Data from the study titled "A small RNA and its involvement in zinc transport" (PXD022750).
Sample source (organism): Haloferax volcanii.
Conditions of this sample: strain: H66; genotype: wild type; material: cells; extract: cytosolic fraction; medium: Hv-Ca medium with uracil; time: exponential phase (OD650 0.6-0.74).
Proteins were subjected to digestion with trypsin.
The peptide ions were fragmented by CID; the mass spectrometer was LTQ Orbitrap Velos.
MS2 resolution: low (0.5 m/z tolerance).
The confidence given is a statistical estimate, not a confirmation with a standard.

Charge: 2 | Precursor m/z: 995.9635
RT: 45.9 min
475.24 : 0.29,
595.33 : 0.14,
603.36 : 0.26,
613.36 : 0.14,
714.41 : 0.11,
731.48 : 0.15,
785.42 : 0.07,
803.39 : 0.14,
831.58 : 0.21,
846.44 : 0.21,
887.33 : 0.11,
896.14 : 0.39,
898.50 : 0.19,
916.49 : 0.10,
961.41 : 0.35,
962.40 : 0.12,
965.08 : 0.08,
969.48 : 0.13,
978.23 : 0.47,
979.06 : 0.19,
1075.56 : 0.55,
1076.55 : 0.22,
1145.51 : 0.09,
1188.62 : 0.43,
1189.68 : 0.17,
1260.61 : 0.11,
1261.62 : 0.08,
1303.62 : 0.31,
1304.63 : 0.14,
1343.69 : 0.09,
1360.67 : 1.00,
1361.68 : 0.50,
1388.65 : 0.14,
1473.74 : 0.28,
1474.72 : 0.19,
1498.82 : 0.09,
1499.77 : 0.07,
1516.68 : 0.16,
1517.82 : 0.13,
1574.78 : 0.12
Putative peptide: TVESTLGDLNDDQGANN(deam)VK
Confidence: low, 55%
Other possibilities: TVESTLGDLNDDQGAN(deam)NVK (low, 40%)
Too few site-determining ions to place the modification firmly.
Source protein: Small ribosomal subunit protein eS1 (rps3ae, A0A8T5CTT4); Position in protein: 44-62; Taxon: Haloferax volcanii; Neutral mass: 1989.912 Da
Fragment ions (best match): y4 = 475.24, y6 = 603.36, b6-18 = 613.36, y7-17 = 714.41, y7 = 731.48, b8-18 = 785.42, b8 = 803.39, y16(2+) = 831.58, y8 = 846.44, y17(2+) = 896.14, b9-18 = 898.50, b9 = 916.49, y9 = 961.41, y9 13C = 962.40, y10 = 1075.56, y10 13C = 1076.55, b11 = 1145.51, y11 = 1188.62, y11 13C = 1189.68, b12 = 1260.61, b12 13C = 1261.62, y12 = 1303.62, y12 13C = 1304.63, y13-17 = 1343.69, y13 = 1360.67, y13 13C = 1361.68, b13 = 1388.65, y14 = 1473.74, y14 13C = 1474.72, b15 = 1516.68, b15 13C = 1517.82, y15 = 1574.78